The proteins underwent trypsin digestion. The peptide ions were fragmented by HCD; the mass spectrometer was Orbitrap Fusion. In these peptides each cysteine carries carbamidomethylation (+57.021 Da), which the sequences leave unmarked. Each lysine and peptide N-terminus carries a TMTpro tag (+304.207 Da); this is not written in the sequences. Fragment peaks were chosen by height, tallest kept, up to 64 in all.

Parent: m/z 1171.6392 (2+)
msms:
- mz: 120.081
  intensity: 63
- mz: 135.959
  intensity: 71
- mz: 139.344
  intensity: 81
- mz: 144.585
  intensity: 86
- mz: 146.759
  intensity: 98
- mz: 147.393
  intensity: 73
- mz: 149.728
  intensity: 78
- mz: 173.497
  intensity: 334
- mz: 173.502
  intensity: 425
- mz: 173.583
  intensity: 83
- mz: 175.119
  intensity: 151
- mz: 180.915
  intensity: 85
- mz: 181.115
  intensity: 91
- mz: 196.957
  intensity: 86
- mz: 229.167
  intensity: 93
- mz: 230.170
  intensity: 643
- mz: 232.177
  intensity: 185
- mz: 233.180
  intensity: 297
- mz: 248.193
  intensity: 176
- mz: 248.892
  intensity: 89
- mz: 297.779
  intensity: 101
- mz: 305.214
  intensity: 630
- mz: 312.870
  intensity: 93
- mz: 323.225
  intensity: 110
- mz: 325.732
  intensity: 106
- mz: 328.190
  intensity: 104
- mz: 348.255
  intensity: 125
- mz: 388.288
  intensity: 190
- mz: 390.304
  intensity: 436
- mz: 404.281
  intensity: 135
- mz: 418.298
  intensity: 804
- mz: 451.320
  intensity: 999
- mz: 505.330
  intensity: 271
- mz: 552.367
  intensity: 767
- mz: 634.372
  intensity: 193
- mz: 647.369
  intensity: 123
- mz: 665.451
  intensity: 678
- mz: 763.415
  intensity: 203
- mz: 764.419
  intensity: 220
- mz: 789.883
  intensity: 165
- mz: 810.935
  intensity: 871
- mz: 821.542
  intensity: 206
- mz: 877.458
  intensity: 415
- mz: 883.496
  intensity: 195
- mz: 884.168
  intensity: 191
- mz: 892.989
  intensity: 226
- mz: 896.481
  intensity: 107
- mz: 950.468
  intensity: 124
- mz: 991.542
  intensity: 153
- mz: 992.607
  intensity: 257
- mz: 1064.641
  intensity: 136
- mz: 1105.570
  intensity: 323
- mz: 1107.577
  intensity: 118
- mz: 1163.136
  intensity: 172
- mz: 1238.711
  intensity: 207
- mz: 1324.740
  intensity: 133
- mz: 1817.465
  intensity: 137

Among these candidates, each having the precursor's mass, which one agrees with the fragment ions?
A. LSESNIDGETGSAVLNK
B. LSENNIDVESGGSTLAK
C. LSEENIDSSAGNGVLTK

Answer: C

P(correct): 99%
Peak annotations: 305.214 [tag ion]; 390.304 [a1]; 418.298 [b1]; 451.320 [y1]; 505.330 [b2]; 552.367 [y2]; 634.372 [b3]; 665.451 [y3]; 763.415 [b4]; 821.542 [y5]; 877.458 [b5]; 992.607 [y7]; 1105.570 [b7]